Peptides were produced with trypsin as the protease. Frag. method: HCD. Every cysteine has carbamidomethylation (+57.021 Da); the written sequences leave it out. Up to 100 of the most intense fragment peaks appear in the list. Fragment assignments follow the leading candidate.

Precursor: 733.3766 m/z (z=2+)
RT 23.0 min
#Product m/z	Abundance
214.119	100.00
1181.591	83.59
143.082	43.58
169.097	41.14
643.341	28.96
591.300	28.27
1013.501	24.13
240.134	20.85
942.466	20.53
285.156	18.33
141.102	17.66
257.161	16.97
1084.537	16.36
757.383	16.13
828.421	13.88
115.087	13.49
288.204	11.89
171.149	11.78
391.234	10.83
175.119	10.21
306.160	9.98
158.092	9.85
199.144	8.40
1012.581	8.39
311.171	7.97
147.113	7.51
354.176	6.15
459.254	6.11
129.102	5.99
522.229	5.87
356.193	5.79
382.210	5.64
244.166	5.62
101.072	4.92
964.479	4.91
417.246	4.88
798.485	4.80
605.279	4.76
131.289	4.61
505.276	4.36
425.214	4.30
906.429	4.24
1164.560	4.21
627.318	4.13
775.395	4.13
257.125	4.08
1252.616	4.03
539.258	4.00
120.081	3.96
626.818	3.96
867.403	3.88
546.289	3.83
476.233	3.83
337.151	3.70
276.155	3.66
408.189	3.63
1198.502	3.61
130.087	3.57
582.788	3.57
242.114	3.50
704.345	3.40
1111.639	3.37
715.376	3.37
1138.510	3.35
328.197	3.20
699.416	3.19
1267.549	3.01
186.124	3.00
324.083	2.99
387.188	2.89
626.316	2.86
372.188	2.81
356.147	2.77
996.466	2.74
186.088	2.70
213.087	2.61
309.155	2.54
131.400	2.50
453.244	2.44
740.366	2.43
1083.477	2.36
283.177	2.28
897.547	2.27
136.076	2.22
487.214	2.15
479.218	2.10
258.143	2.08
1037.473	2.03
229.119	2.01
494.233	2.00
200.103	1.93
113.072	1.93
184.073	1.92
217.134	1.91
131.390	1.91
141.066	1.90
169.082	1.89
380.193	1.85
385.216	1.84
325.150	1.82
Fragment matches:
- a2+, 115.087
- internal AP-CO, 141.102
- b2+, 143.082
- y1-NH3+, 158.092
- internal AP, 169.097
- y1+, 175.119
- internal AN, 186.088
- a3+, 186.124
- b3+, 214.119
- internal AAP, 240.134
- internal AAN, 257.125
- a4+, 257.161
- b4+, 285.156
- y2+, 288.204
- internal AAAP, 311.171
- internal PAAN, 354.176
- internal PEE, 356.147
- b5+, 382.210
- y3+, 417.246
- internal PAANA, 425.214
- b6+, 453.244
- internal PAANAN, 539.258
- y4+, 546.289
- y11-NH3++, 582.788
- y11++, 591.300
- y5-NH3+, 626.316
- y12++, 626.818
- y12++ M+1, 627.318
- y5+, 643.341
- y6+, 757.383
- y7+, 828.421
- y8+, 942.466
- y9-NH3+, 996.466
- y9+, 1013.501
- y10+, 1084.537
- y11-NH3+, 1164.560
- y11+, 1181.591
Top candidate: AAAAPAANANPEELR
P(correct): 99%
Elemental formula: C61H100N20O22 | Error: +4.5 ppm | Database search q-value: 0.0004 | Precursor neutral mass: 1464.739 Da | Peptide ends: one end was not made by the enzyme | Order not fixed by the main ion series: none